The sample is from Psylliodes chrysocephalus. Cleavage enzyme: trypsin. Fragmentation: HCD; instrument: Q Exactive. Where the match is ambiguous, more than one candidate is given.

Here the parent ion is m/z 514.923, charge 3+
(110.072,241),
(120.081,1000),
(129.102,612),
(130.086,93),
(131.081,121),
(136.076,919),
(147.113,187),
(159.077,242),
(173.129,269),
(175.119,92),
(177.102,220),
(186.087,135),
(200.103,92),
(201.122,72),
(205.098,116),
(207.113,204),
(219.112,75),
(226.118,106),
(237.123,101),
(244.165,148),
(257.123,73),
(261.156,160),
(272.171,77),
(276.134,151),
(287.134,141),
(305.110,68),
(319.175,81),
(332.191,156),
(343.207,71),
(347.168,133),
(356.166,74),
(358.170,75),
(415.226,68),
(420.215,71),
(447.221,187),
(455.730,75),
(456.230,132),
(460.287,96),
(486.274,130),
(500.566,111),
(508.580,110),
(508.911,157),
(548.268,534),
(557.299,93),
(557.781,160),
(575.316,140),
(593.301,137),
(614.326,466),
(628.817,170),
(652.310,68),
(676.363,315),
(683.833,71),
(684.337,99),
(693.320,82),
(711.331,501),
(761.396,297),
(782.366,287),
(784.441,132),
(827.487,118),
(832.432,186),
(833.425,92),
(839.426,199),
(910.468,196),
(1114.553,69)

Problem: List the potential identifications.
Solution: KTGQAAGFAYTDANK (firm)

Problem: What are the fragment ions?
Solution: imm(F) at 120.081; imm(Y) at 136.076; y1-18 at 129.102; y5 at 548.268; y6 at 711.331; b7 at 614.326; b8 at 761.396; y7 at 782.366; int TG at 159.077; int GF-28 at 177.102; y4 at 447.221; y1 at 147.113; b9 at 832.432; y2 at 261.156; y3 at 332.191; int AGF at 276.134; int TGQ at 287.134; int GQ at 186.087; y6-18^2+ at 347.168; b5 at 486.274; y2^2+ at 131.081; int GF at 205.098; b6 at 557.299; y1-17 at 130.086; int QA at 200.103; y6-18 at 693.320; int FA at 219.112; int TGQA at 358.170; y6^2+ at 356.166; int GQA at 257.123; b4 at 415.226

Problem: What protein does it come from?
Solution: Cytochrome c domain-containing protein (PSYICH_LOCUS1919, A0A9P0CIY4), residues 44 to 58.